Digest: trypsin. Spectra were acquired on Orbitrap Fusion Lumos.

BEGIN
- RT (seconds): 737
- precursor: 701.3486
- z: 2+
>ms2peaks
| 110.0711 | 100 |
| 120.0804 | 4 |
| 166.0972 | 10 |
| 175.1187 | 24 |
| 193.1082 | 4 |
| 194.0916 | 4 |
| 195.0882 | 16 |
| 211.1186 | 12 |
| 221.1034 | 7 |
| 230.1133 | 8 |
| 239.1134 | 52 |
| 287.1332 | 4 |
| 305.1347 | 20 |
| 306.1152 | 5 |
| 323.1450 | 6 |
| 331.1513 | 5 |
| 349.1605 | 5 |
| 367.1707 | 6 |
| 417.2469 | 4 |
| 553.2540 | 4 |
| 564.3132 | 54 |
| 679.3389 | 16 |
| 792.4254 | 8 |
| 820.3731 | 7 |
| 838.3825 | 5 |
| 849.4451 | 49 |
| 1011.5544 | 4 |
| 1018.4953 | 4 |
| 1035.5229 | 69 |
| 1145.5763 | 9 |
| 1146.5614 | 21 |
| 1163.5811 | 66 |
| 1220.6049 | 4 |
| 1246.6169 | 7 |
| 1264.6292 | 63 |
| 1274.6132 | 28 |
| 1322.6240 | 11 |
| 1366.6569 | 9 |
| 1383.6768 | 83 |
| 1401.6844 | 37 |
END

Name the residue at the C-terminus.
Arginine (R).

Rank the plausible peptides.
HTQWGIDFLER
Match confidence: 0.99

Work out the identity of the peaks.
175.1187: y1; 417.2469: y3; 564.3132: y4; 679.3389: y5; 792.4254: y6; 849.4451: y7; 1035.5229: y8; 1163.5811: y9; 1264.6292: y10; 239.1134: b2; 367.1707: b3; 553.2540: b4; 838.3825: b7; 287.1332: y2-NH3; 1018.4953: y8-NH3; 1145.5763: y9-H2O; 1146.5614: y9-NH3; 1246.6169: y10-H2O; 221.1034: b2-H2O; 349.1605: b3-H2O; 820.3731: b7-H2O; 211.1186: a2; 1401.6844: prec; 230.1133: internal-TQ; 110.0711: Imm-H; 120.0804: Imm-F